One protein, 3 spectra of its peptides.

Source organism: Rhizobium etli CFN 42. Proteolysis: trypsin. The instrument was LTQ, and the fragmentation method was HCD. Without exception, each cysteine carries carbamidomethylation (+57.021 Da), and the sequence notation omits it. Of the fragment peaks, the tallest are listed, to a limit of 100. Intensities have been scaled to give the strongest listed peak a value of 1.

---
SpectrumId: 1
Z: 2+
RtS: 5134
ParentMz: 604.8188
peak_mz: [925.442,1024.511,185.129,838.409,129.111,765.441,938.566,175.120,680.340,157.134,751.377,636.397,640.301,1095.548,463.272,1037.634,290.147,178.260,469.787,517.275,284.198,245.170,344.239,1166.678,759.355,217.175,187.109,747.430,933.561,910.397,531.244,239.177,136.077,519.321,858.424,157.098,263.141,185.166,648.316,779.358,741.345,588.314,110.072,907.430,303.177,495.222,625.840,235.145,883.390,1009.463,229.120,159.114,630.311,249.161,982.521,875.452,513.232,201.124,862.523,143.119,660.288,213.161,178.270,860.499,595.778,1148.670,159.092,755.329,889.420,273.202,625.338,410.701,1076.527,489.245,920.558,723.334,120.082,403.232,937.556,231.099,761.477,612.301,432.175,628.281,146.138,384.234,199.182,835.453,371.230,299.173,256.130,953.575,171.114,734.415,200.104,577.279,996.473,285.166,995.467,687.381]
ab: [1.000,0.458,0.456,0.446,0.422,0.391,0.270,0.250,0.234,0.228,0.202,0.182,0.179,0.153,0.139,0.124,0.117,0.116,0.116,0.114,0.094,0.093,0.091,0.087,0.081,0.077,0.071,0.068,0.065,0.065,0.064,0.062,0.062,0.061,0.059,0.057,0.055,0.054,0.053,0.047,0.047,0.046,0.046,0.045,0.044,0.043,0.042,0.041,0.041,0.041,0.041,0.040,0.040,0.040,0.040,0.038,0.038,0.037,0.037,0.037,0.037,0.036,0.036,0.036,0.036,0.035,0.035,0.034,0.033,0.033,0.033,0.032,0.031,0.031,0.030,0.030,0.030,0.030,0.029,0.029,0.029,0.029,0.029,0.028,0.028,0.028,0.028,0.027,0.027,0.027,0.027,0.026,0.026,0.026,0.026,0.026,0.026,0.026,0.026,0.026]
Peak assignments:
mz,ion
175.120,y1 +R
290.147,y2 +D
403.232,y3 +L
517.275,y4 +N
680.340,y5 +Y
751.377,y6 +A
838.409,y7 +S
925.442,y8 +S
1024.511,y9 +V
1095.548,y10 +A
185.129,b2 +LA
284.198,b3 +V
371.230,b4 +S
410.701,y7-H2O++
907.430,y8-H2O
157.134,a2
143.119,AV-CO internal
159.114,VS-CO internal
171.114,AV internal
187.109,VS internal
201.124,LD-CO internal
229.120,LD internal
136.077,imm Y
First choice: LAVSSAYNLDR (99%)

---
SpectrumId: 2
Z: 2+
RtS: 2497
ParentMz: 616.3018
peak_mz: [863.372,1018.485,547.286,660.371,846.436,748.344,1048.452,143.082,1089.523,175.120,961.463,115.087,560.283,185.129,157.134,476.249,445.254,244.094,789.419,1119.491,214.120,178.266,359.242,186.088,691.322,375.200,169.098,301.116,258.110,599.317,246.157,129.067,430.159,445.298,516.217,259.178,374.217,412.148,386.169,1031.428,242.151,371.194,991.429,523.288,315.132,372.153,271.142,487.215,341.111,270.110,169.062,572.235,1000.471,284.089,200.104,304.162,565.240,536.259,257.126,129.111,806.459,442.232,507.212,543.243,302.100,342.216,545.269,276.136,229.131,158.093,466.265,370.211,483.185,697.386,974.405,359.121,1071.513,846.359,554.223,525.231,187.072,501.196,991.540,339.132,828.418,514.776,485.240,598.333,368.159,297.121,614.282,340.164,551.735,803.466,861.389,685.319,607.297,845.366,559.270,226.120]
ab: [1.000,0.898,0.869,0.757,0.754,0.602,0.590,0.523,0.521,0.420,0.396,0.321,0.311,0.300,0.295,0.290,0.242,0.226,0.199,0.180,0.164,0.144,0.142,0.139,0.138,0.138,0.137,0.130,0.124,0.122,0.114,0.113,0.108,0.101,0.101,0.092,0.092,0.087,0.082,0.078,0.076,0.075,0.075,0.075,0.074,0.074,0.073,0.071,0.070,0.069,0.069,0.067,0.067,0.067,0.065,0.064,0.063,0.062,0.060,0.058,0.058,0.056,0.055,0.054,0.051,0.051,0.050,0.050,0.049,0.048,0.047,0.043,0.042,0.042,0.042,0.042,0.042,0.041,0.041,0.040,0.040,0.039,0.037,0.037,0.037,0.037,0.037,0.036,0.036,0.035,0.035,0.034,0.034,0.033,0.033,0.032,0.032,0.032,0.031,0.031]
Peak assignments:
mz,ion
175.120,y1 +R
304.162,y2 +E
375.200,y3 +A
476.249,y4 +T
547.286,y5 +A
660.371,y6 +I
789.419,y7 +E
846.436,y8 +G
961.463,y9 +D
1018.485,y10 +G
1089.523,y11 +A
545.269,y11++
143.082,b2 +AA
214.120,b3 +A
271.142,b4 +G
386.169,b5 +D
572.235,b7 +GE
685.319,b8 +I
158.093,y1-NH3
828.418,y8-H2O
1000.471,y10-H2O
1071.513,y11-H2O
536.259,y11-H2O++
368.159,b5-H2O
554.223,b7-H2O
115.087,a2
607.297,p-H2O++
129.067,AG internal
157.134,IA-CO internal
169.062,GE-H2O internal
185.129,IA internal
187.072,GE internal
200.104,AAG internal
244.094,AGD internal
284.089,DGE-H2O internal
301.116,AGDG internal
302.100,DGE internal
315.132,AAGD internal
359.121,GDGE internal
371.194,GEIA internal
First choice: AAAGDGEIATAER (99%)

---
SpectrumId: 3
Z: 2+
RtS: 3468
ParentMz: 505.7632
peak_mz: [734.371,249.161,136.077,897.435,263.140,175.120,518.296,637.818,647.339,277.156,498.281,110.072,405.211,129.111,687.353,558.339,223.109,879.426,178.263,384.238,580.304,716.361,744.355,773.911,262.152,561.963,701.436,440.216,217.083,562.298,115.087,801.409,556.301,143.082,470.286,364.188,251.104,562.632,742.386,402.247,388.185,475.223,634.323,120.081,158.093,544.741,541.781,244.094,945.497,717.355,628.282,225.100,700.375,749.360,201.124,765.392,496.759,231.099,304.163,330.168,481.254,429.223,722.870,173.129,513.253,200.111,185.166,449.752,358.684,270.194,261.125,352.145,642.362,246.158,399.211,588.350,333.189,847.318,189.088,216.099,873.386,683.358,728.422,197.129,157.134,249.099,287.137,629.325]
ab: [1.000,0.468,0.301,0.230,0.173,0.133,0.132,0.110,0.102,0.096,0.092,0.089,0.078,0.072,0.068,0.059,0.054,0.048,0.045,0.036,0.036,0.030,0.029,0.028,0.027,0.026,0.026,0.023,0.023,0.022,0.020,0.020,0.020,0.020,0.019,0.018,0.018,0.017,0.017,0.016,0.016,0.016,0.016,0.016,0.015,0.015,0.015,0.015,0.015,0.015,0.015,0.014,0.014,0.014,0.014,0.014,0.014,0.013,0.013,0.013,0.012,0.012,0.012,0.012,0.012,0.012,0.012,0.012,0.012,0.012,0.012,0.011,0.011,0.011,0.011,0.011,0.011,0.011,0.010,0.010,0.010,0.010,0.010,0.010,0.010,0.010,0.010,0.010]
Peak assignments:
mz,ion
175.120,y1 +R
304.163,y2 +E
405.211,y3 +T
518.296,y4 +I
647.339,y5 +E
734.371,y6 +S
897.435,y7 +Y
277.156,b2 +LY
364.188,b3 +S
158.093,y1-NH3
287.137,y2-NH3
388.185,y3-NH3
629.325,y5-H2O
716.361,y6-H2O
358.684,y6-H2O++
879.426,y7-H2O
440.216,y7-H2O++
475.223,b4-H2O
249.161,a2
496.759,p-H2O++
189.088,SE-CO internal
217.083,SE internal
223.109,YS-CO internal
231.099,TE internal
251.104,YS internal
330.168,SEI internal
136.077,imm Y
First choice: LYSEITER (99%)

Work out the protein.
DNA polymerase III delta prime subunit protein (holB, Q2K894).

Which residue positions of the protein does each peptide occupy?
AAAGDGEIATAER (291-303), LYSEITER (307-314), LAVSSAYNLDR (315-325).

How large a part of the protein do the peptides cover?
32 of 341 residues (9%).